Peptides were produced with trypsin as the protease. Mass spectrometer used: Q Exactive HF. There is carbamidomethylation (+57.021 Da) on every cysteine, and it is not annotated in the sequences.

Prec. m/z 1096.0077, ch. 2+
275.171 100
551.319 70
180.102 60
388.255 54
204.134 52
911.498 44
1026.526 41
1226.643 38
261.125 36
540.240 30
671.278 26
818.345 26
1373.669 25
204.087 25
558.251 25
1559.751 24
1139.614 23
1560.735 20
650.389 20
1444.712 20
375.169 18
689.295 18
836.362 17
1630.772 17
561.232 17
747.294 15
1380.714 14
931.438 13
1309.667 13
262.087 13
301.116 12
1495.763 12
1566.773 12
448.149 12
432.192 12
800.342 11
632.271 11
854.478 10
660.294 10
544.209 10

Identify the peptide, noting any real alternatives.
IM(+15.99)NGEADAM(+15.99)SLDGGFVYIAGK (99%)

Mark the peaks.
204.134  y(2)
261.125  b(2)
262.087  internal M(+15.99)N
275.171  y(3)
301.116  internal NGE
375.169  b(3)
388.255  y(4)
432.192  b(4)
448.149  internal M(+15.99)NGE
544.209  b(5)-NH3
551.319  y(5)
561.232  b(5)
632.271  b(6)
650.389  y(6)
747.294  b(7)
854.478  y(8)
911.498  y(9)
1026.526  y(10)
1139.614  y(11)
1226.643  y(12)
1373.669  y(13)
1380.714  y(14)-CH4SO
1444.712  y(14)
1559.751  y(15)
1566.773  y(16)-CH4SO
1630.772  y(16)